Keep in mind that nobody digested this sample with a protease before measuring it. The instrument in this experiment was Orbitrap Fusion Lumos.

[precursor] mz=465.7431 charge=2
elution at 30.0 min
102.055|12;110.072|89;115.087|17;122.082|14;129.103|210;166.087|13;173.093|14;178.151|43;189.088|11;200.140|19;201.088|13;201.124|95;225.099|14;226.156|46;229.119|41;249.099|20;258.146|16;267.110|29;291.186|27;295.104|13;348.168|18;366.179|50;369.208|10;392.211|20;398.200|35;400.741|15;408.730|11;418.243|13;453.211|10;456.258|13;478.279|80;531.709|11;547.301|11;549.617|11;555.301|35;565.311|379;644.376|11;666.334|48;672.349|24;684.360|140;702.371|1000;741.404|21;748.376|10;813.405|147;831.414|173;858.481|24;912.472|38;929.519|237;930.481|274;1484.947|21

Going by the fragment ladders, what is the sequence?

The precursor m/z of 465.7431 at charge 2+ translates to a neutral mass of 929.472 Da.

We read the y series from the C-terminus, starting from water plus a proton (19.018):
y1 166.087: +147.069 = F
y(n) 478.279: +312.192 = maybe R + R
y(n) 565.311: +87.032 = S
y(n) 702.371: +137.060 = H
y(n) 831.414: +129.043 = E
Delta (MH+ - last y): 99.06 = V

b ladder, starting at 1.007 for a proton, read from the N-terminus:
b2 229.119: +228.112 = a gap that could be D + L/I, or E + V, or M + P
b3 366.179: +137.060 = H
b4 453.211: +87.032 = S
b6 666.334: +213.123 = a gap that could be G + R, or N + V
Subtract the last b ion from the whole peptide (MH+, less water): 246.13 = a gap that could be F + V

Joining the ladders at b 666.334 and y 166.087: 99.07 = V

Putting the steps together: VEHS(213.123 Da)VF. This is not a full sequence.

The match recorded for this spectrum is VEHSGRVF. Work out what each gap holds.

GR accounts for the 213.123 gap (calc. 213.123).
Calculated mass 929.472 Da; observed 929.472 Da.

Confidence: 0.99
Labelled peaks:
102.06 imm. E
110.07 imm. H
166.09 y1
201.12 a2
225.10 internal HS
229.12 b2
249.10 internal EH-H2O
267.11 internal EH
348.17 b3-H2O
366.18 b3
453.21 b4
478.28 y4
547.30 y5-H2O
565.31 y5
666.33 b6
684.36 y6-H2O
702.37 y6
748.38 b7-NH3
813.41 y7-H2O
831.41 y7
930.48 p